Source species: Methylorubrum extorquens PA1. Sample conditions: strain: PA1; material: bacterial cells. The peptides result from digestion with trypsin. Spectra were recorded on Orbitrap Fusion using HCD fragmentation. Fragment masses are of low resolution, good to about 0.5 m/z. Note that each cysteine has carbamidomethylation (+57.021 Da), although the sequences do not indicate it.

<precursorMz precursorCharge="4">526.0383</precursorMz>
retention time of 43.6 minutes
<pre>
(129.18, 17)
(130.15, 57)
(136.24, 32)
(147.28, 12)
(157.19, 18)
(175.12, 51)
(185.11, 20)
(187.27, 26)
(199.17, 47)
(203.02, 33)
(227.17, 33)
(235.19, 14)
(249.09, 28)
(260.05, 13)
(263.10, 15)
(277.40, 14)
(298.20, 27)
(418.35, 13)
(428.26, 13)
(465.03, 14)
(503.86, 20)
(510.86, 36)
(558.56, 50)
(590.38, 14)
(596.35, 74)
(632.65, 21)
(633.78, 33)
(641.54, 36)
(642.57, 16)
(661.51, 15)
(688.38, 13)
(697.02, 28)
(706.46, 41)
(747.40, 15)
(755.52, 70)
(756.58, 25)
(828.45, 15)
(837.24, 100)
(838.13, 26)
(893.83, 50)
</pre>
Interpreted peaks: 129.18 y1-H2O, 136.24 imm. Y, 147.28 y1, 175.12 a2, 185.11 b2-H2O, 203.02 b2, 260.05 y2, 298.20 b3-H2O, 418.35 y4, 428.26 y12 3+, 558.56 y15 3+, 596.35 y16 3+, 633.78 y17 3+, 641.54 y12 2+, 661.51 y6, 697.02 y13-H2O 2+, 755.52 y14 2+, 837.24 y15 2+, 893.83 y16 2+
Possible sequences:
#1 TTLLYVEHANGQIKDGTLK [0.99]
Mods: none
Monoisotopic mass: 2100.1215 Da
Precursor mass error: +1.2 ppm
Cleavages seen: 9 of 18
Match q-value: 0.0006
Measured neutral mass: 2100.124 Da